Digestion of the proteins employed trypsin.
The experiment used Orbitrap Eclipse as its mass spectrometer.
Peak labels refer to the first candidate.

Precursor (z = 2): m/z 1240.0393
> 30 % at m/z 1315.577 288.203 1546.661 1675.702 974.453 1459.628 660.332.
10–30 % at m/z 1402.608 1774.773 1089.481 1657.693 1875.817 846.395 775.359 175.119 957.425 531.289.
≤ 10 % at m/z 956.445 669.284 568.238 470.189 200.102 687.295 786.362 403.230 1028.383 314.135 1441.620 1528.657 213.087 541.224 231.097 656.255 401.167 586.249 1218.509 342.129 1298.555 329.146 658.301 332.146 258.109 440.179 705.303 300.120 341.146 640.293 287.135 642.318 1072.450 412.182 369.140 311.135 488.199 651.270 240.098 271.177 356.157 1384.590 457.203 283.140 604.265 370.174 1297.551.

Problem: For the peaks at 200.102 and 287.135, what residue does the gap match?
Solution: The match is serine (S): gap 87.033, residue mass 87.032.

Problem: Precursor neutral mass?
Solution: 2478.064 Da, calculated as (m/z − 1.00728) × 2.

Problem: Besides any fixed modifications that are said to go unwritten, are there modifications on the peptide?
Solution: Nope.

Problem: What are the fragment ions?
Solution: y1 175.119, y2 288.203, y3 403.230, y4 531.289, y5 660.332, y6 775.359, y7 846.395, y8 974.453, y9 1089.481, y11 1315.577, y12 1402.608, y13 1459.628, y14 1546.661, y15 1675.702, y16 1774.773, y17 1875.817, b3 200.102, b4 287.135, b8 705.303, y2-NH3 271.177, y5-H2O 642.318, y8-H2O 956.445, y8-NH3 957.425, y9-NH3 1072.450, y11-NH3 1298.555, y12-H2O 1384.590, y13-H2O 1441.620, y14-H2O 1528.657, y15-H2O 1657.693, b5-H2O 356.157, b6-H2O 457.203, b7-H2O 586.249, b8-H2O 687.295, b9-H2O 786.362, internal TE-H2O 213.087, internal TE 231.097, internal EQ-H2O 240.098, internal EQ 258.109, internal SPE 314.135, internal SGSP 329.146, internal TET 332.146, internal PED 342.129, internal PEDQ 470.189, internal PEDQA 541.224, internal PEDQAD 656.255

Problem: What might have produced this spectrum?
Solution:
  GAASSTETVESGSPEDQADEQDLR (99%)